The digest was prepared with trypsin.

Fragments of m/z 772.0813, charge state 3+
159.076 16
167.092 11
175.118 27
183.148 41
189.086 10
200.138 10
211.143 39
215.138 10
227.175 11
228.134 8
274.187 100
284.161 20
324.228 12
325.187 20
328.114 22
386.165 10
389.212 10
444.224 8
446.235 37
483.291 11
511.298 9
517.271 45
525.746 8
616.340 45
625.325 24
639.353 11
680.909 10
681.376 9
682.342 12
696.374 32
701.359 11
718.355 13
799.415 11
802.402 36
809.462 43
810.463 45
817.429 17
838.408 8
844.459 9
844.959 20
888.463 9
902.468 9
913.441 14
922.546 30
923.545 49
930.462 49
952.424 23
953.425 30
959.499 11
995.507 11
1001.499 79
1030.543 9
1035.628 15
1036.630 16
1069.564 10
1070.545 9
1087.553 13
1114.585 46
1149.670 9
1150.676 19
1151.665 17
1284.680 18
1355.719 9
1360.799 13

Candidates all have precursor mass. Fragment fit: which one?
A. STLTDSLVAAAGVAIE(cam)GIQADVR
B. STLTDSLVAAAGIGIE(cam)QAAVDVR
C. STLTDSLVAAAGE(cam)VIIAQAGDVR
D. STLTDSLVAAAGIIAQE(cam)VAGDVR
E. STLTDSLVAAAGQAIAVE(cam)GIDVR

Answer: D
The b and y ion matches total 12 for A, 13 for B, 14 for C, 19 for D and 13 for E.

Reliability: 0.90
Marked peaks: 175.12 = y1, 274.19 = y2, 389.21 = y3, 446.24 = y4, 517.27 = y5, 616.34 = y6, 802.40 = y7, 930.46 = y8, 1001.50 = y9, 1114.59 = y10, 1284.68 = y12, 1355.72 = y13, 189.09 = b2, 718.36 = b7, 817.43 = b8, 888.46 = b9, 959.50 = b10, 1030.54 = b11, 1087.55 = b12, 913.44 = y8-NH3, 284.16 = b3-H2O, 799.42 = b8-H2O, 215.14 = int TL, 227.18 = int II, 228.13 = int VAG, 386.17 = int AQE(cam)